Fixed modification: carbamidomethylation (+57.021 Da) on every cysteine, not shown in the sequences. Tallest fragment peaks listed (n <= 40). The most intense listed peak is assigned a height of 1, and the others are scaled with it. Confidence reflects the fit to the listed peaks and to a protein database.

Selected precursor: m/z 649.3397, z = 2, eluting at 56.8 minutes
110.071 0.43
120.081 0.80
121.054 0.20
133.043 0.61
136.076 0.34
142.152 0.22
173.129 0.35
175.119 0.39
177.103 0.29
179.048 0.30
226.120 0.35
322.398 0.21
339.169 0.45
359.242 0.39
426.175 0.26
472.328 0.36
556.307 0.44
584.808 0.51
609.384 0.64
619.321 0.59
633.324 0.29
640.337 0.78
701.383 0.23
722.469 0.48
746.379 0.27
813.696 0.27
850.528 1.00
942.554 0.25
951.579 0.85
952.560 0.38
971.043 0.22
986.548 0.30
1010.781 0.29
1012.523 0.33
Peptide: EGCTGALHILAR - 99%
PTMs: only the fixed ones | Calculated mass: 1296.6609 Da | Error: +3.1 ppm | Bonds covered: 8 of 11 | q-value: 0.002 | Neutral mass: 1296.665 Da | Specificity: one end was not made by the enzyme | Order not fixed by the main ion series: E1-G2, G5-A6, L10-A11
Annotated peaks:
| m/z | ion |
|---|---|
| 175.119 | y1 |
| 359.242 | y3 |
| 472.328 | y4 |
| 609.384 | y5 |
| 722.469 | y6 |
| 850.528 | y8 |
| 951.579 | y9 |
| 556.307 | y10^2 |
| 640.337 | parent-H2O^2 |
| 110.071 | Imm-H |
| 133.043 | Imm-C(cam) |

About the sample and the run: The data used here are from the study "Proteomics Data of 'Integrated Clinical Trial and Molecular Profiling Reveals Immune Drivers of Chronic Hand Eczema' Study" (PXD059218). Derived from Homo sapiens. Conditions of this sample: material: skin. Digestion: trypsin. Instrument = Orbitrap Exploris 480; fragmentation = HCD.